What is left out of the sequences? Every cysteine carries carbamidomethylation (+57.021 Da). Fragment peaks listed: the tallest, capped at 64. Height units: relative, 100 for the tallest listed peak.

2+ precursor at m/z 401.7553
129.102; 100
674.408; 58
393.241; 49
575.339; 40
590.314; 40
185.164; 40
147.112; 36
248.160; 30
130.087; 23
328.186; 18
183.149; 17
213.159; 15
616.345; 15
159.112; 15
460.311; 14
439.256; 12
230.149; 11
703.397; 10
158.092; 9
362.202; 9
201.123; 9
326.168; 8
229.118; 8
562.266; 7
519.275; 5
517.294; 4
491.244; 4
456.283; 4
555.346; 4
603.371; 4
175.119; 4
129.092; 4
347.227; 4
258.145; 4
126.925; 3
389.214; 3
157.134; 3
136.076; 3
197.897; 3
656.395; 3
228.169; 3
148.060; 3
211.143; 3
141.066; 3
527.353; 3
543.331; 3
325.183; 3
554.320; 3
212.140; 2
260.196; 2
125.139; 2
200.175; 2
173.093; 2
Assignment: KVDLVTK
Confidence: high, 99%
Close rivals: none in contention
Modifications: none
Theoretical neutral mass: 801.4960 Da
Error: +0.1 ppm
Intensity explained: 73%
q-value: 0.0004
Source protein: inositol-1,4-bisphosphate 1-phosphatase (Inpp1, A0A2B4SXG0)
Organism: Stylophora pistillata
Order not shown by the fragments: none
Assignments:
mz,ion
129.102,y1-H2O
130.087,y1-NH3
147.112,y1
185.164,internal LV-CO
200.175,a2
201.123,internal VT
211.143,b2-NH3
213.159,internal LV
228.169,b2
229.118,internal DL
230.149,y2-H2O
248.160,y2
325.183,b3-H2O
326.168,b3-NH3
328.186,internal VDL
347.227,y3
393.241,p-NH3(2+)
439.256,b4-NH3
456.283,b4
460.311,y4
527.353,a5
555.346,b5
575.339,y5
656.395,b6
674.408,y6

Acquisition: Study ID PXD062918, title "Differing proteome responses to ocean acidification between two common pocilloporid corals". Species: Stylophora pistillata. Sample conditions: material: whole body tissue; treatment: seawater pCO2 ~940 ppm; time: 62 days; medium: seawater at 28 C; method: Q Exactive HF, label-free. Cleavage enzyme: trypsin. Frag. method: HCD.